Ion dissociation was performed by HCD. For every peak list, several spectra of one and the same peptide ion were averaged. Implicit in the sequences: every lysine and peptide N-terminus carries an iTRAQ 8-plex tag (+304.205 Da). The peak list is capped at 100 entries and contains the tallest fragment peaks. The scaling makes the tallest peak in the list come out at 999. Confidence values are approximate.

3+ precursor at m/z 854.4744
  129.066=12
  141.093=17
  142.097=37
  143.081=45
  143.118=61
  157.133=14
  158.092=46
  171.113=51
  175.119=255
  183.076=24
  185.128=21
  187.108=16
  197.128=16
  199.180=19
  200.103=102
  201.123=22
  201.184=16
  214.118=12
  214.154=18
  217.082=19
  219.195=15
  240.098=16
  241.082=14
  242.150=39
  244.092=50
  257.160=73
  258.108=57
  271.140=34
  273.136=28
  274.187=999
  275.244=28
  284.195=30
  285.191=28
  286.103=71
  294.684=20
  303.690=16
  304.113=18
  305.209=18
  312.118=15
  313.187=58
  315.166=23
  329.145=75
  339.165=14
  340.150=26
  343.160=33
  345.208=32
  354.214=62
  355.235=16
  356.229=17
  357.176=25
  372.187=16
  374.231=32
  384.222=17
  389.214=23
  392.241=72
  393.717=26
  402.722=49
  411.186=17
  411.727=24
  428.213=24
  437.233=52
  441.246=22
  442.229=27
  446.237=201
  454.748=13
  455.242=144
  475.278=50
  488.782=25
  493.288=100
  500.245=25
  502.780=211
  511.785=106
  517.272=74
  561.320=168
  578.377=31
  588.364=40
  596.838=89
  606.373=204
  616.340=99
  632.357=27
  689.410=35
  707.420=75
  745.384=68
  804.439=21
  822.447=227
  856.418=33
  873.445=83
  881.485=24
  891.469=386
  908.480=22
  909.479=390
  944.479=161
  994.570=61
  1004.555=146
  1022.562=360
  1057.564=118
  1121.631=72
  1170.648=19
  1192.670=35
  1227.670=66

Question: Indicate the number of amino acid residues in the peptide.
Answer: Length: 23 residues.

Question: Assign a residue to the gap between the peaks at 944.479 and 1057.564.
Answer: The peaks are 113.085 apart, matching leucine or isoleucine (L/I) with residue mass 113.084.

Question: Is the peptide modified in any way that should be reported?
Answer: No modifications to list.

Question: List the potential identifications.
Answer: STLTDSLVAAAGIIAQEVAGDVR - high, 99%

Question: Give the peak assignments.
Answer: 129.07 -> internal AG | 143.08 -> internal AA | 143.12 -> internal VA-CO | 157.13 -> internal IA-CO | 158.09 -> y1-NH3 | 171.11 -> internal VA | 175.12 -> y1 | 185.13 -> internal IA | 200.10 -> internal AQ | 201.12 -> internal SL | 214.12 -> internal AAA | 217.08 -> internal TD | 240.10 -> internal QE-H2O | 242.15 -> internal VAA | 244.09 -> internal AGD | 257.16 -> y2-NH3 | 258.11 -> internal QE | 271.14 -> internal AAAG | 274.19 -> y2 | 284.20 -> internal LVA | 286.10 -> internal TDS-H2O | 304.11 -> internal TDS | 305.21 -> whole tag | 313.19 -> internal IAQ | 329.15 -> internal AQE | 339.17 -> internal QEV-H2O | 343.16 -> internal VAGD | 355.24 -> internal LVAA | 357.18 -> internal QEV | 372.19 -> y3-NH3 | 389.21 -> y3 | 392.24 -> b1 | 428.21 -> internal AQEV | 442.23 -> internal IAQE | 446.24 -> y4 | 475.28 -> b2-H2O | 493.29 -> b2 | 500.25 -> y5-NH3 | 517.27 -> y5 | 578.38 -> a3 | 588.36 -> b3-H2O | 606.37 -> b3 | 616.34 -> y6 | 689.41 -> b4-H2O | 707.42 -> b4 | 745.38 -> y7 | 804.44 -> b5-H2O | 822.45 -> b5 | 856.42 -> y8-NH3 | 873.45 -> y8 | 881.49 -> a6 | 891.47 -> b6-H2O | 909.48 -> b6 | 944.48 -> y9 | 994.57 -> a7 | 1004.56 -> b7-H2O | 1022.56 -> b7 | 1057.56 -> y10 | 1121.63 -> b8 | 1170.65 -> y11 | 1192.67 -> b9 | 1227.67 -> y12

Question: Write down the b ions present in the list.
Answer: b1, b2, b3, b4, b5, b6, b7, b8 and b9.

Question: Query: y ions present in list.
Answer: y1, y2, y3, y4, y5, y6, y7, y8, y9, y10, y11 and y12.